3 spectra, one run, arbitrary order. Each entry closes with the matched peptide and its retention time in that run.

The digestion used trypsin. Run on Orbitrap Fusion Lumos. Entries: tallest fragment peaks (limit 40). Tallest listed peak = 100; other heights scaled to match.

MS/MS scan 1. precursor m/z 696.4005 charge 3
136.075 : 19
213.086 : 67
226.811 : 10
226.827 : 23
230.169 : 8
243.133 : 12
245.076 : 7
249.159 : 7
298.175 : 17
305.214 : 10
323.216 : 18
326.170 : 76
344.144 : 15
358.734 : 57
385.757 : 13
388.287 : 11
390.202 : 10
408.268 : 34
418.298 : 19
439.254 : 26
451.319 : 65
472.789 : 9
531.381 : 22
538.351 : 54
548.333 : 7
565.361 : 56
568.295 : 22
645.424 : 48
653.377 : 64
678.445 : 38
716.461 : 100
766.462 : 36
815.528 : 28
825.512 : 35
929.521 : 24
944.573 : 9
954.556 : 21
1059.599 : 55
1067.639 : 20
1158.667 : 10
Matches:
1. [+304.2071]-LINAVQ[+0.9840]DVYLDSK[+304.2071] [very high]
Peak identities:
ion	m/z
imm. Y	136.075
internal Q[+0.9840]D	245.076
tag ion	305.214
internal VQ[+0.9840]D	344.144
b1+	418.298
y1+	451.319
b2+	531.381
y2+	538.351
b3+	645.424
y3+	653.377
b4+	716.461
y4+	766.462
b5+	815.528
y5+	929.521
b6+	944.573
b7+	1059.599
b8+	1158.667
RT: 89.2 min

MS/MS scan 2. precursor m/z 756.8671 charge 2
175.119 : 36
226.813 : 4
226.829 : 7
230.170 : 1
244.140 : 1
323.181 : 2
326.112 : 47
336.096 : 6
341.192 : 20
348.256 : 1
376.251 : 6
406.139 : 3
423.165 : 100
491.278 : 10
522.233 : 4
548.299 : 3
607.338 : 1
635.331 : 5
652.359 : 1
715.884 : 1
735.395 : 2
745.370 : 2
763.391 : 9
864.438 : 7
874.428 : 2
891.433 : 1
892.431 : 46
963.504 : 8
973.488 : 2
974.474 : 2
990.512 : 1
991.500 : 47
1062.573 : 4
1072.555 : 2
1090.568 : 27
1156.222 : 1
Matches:
1. [+304.2071]-ADGSQEVVPC[+47.9847]R [high]
Peak identities:
ion	m/z
y1+	175.119
y2+	326.112
a1+	348.256
b1+	376.251
y3-NH3+	406.139
y3+	423.165
b2+	491.278
y4+	522.233
b3+	548.299
a4+	607.338
b4+	635.331
a5+	735.395
b5+	763.391
a6+	864.438
b6-H2O+	874.428
b6+	892.431
a7+	963.504
b7-H2O+	973.488
b7-NH3+	974.474
b7+	991.500
a8+	1062.573
b8-H2O+	1072.555
b8+	1090.568
RT: 38.3 min

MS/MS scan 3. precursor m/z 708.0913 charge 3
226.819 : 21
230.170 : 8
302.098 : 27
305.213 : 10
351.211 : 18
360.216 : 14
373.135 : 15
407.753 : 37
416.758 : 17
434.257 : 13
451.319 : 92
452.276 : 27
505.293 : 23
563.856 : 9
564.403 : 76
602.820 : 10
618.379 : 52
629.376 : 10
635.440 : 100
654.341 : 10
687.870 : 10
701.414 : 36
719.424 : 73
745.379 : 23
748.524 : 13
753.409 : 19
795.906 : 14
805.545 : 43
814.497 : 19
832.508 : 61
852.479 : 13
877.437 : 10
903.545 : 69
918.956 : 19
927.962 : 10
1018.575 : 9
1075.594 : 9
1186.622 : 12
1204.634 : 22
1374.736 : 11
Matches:
1. [+304.2071]-EAITLAN[+0.9840]GELGIALK[+304.2071] [very high]
Peak identities:
ion	m/z
internal N[+0.9840]GE	302.098
tag ion	305.213
internal AN[+0.9840]GE	373.135
b1+	434.257
y1+	451.319
b2+	505.293
y2+	564.403
b3+	618.379
y3+	635.440
b4-H2O+	701.414
b4+	719.424
y4+	748.524
y5+	805.545
b5-H2O+	814.497
b5+	832.508
b6+	903.545
b7+	1018.575
b8+	1075.594
b9-H2O+	1186.622
b9+	1204.634
b11+	1374.736
RT: 84.0 min